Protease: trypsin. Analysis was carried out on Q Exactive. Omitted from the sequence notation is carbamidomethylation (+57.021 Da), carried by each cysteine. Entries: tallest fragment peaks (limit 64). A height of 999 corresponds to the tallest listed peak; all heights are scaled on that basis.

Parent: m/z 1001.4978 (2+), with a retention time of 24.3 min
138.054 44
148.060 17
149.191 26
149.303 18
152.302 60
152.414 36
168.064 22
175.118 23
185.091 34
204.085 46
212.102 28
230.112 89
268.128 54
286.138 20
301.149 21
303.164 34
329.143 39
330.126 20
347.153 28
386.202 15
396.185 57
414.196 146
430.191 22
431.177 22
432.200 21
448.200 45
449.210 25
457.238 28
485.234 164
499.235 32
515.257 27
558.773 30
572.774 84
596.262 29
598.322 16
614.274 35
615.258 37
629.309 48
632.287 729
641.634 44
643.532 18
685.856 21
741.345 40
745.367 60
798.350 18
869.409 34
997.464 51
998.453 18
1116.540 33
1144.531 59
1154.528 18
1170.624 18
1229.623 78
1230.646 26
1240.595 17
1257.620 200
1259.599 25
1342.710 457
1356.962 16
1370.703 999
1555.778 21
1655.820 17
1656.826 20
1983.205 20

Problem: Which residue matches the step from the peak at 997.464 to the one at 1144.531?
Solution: The gap comes to 147.067. The residue that fits is phenylalanine (F), residue mass 147.068.

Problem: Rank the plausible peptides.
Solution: AEGTRPEGAQFLIPSTQAE
Estimated confidence: secure, 99%

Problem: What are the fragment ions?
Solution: y1 (148.060), internal-PS (185.091), a3 (230.112), internal-PST-H2O (268.128), internal-PST (286.138), internal-TQA (301.149), y3-H2O (329.143), y3-NH3 (330.126), y3 (347.153), internal-PSTQ (414.196), y4-H2O (430.191), y4-NH3 (431.177), y4 (448.200), internal-PSTQA (485.234), b10++ (499.235), b5 (515.257), b11++ (572.774), y6-H2O (614.274), y6-NH3 (615.258), b12++ (629.309), y6 (632.287), b13++ (685.856), b7 (741.345), y7 (745.367), b9 (869.409), b10 (997.464), y10-NH3 (1116.540), b11 (1144.531), a12 (1229.623), b12-NH3 (1240.595), b12 (1257.620), a13 (1342.710), b13 (1370.703), b16 (1655.820), b16 isotope (1656.826)

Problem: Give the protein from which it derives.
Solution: ATPase family AAA domain containing 3A (ATAD3A, A0A8C0RXE8), residues 573 to 591.

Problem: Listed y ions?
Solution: y1, y3, y4, y6 and y7.

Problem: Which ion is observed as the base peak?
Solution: That peak, m/z 1370.703, is b13: the first 13 residues (AEGTRPEGAQFLI), charge 1+.